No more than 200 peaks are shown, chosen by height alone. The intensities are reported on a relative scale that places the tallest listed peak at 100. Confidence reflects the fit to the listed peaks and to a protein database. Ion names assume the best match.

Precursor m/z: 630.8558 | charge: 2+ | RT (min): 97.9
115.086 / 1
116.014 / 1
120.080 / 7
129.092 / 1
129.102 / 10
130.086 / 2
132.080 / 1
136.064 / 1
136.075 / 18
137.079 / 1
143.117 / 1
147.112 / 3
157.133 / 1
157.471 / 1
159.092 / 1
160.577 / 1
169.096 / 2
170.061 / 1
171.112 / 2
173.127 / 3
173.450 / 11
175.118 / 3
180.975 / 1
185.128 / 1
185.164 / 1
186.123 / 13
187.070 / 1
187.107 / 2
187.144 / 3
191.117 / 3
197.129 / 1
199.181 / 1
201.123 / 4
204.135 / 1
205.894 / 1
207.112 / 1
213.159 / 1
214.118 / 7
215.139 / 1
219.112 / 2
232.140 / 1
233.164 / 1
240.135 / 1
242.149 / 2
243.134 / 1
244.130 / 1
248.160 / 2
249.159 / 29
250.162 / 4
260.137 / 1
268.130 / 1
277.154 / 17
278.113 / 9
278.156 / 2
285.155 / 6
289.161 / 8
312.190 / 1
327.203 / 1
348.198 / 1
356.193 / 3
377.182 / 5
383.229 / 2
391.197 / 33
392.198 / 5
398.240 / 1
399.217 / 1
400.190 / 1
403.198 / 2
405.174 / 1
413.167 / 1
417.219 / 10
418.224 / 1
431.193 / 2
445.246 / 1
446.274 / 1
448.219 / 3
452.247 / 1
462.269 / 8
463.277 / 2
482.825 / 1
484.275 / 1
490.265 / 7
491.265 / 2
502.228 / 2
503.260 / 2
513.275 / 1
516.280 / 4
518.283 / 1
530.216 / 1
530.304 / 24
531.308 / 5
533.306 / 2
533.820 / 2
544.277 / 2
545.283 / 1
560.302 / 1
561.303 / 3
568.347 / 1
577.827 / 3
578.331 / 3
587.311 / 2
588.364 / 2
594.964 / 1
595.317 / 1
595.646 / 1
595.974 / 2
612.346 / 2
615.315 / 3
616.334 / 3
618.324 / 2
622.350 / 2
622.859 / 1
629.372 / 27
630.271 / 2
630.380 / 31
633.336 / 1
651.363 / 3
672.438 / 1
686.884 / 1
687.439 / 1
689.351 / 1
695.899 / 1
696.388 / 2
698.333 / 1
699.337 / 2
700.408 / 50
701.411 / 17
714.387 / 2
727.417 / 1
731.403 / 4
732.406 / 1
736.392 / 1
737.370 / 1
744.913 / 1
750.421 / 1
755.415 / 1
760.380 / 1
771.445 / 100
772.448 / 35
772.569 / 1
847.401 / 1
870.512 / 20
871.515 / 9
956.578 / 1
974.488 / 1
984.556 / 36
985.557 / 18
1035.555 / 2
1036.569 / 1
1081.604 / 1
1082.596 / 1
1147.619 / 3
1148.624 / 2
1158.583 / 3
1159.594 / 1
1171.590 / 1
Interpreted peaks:
136.08 imm. Y
137.08 imm. Y M+1
143.12 internal VA-CO
171.11 internal VA
175.12 y1
185.16 internal VI-CO
186.12 internal NV-CO
213.16 internal VI
214.12 internal NV
232.14 y2
242.15 internal IQ
249.16 a2
250.16 a2 M+1
277.15 b2
278.11 internal YN
278.16 b2 M+1
285.16 internal NVA
289.16 y3
356.19 internal NVAA
377.18 internal YNV
391.20 b3
392.20 b3 M+1
398.24 internal VIQG
400.19 y4-NH3
417.22 y4
418.22 y4 M+1
448.22 internal YNVA
462.27 a4
463.28 a4 M+1
490.27 b4
491.27 b4 M+1
513.28 y5-NH3
530.30 y5
531.31 y5 M+1
533.31 a5
544.28 b5-NH3
545.28 b5-NH3 M+1
561.30 b5
612.35 y6-NH3
615.32 b6-NH3
700.41 y7
701.41 y7 M+1
714.39 b7-NH3
731.40 b7
732.41 b7 M+1
771.45 y8
772.45 y8 M+1
870.51 y9
871.52 y9 M+1
984.56 y10
985.56 y10 M+1
1147.62 y11
1148.62 y11 M+1
Candidates:
1. LYNVAAVIQGGR (high, 99%)
Calculated mass: 1259.6986 Da | Mass error: -1.2 ppm | Bonds covered: 10 of 11 | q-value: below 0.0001 | Source protein: Glutamine-dependent NAD(+) synthetase (nadE, A0ABV2FXY9) | Position in protein: 97-108 | Organism: Enterocloster citroniae

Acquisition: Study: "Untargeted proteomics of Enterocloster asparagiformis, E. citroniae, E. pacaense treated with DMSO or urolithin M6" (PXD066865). The sample: material: cell lysate; treatment: vehicle (DMSO); time: 4 h. Proteolysis: trypsin. Instrument of acquisition: Orbitrap Fusion.